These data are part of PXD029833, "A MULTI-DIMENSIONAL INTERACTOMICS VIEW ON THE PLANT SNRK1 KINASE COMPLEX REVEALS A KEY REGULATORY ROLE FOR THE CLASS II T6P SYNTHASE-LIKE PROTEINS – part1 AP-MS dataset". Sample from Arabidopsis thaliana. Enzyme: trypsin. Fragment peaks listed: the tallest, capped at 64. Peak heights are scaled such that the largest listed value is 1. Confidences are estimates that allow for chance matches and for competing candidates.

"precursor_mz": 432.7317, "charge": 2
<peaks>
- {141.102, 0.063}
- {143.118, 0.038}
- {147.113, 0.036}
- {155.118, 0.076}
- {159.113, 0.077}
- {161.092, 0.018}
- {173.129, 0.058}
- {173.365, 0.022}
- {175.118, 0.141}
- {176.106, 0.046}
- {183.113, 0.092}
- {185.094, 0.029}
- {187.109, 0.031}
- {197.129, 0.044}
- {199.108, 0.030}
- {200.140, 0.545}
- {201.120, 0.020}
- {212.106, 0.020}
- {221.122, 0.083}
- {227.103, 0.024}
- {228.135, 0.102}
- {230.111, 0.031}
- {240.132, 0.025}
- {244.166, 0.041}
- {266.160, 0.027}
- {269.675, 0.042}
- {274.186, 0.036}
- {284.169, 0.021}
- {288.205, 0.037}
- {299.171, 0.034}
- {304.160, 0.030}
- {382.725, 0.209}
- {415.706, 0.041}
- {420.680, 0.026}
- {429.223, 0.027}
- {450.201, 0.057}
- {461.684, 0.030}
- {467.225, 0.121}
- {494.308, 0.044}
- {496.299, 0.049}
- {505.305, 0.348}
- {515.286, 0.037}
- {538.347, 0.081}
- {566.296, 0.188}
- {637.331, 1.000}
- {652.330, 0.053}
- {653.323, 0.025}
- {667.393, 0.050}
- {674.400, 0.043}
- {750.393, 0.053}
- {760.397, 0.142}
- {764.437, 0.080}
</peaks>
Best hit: NIAVYER (near certain)
Formula: C38H61N11O12; Calculated mass: 863.4501 Da; Backbone bonds with an ion: 5 of 6; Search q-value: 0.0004; Precursor neutral mass: 863.449 Da; Order not fixed by the main ion series: N1-I2
Labelled peaks: 175.118 [y1+] | 200.140 [a2+] | 228.135 [b2+] | 299.171 [b3+] | 304.160 [y2+] | 450.201 [y3-NH3+] | 467.225 [y3+] | 566.296 [y4+] | 637.331 [y5+]